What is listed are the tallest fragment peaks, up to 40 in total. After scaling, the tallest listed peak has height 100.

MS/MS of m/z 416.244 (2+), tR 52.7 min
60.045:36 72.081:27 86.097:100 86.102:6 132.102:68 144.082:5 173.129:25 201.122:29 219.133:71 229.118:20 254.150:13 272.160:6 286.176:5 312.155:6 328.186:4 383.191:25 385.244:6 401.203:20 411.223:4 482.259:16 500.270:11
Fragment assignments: immonium L/I = 86.10, y2 = 219.13, y1 = 132.10, immonium S = 60.05, a2 = 201.12, immonium V = 72.08, b2 = 229.12, internal EVTA = 401.20, b5-H2O = 482.26, internal VTA-H2O = 254.15, b5 = 500.27, y4-H2O = 385.24, internal VTA = 272.16, internal TAI = 286.18, b3 = 328.19, b4-H2O = 411.22
Suggested sequence: VEVTAISL, probability 0.99
Modifications: none
Molecular formula: C37H66N8O13
Bonds covered: 5 of 7
Precursor neutral mass: 830.473 Da

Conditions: Origin (species): Amycolatopsis mediterranei S699. Conditions of this sample: material: cells. Protease for the digest: trypsin. Data were collected on Q Exactive.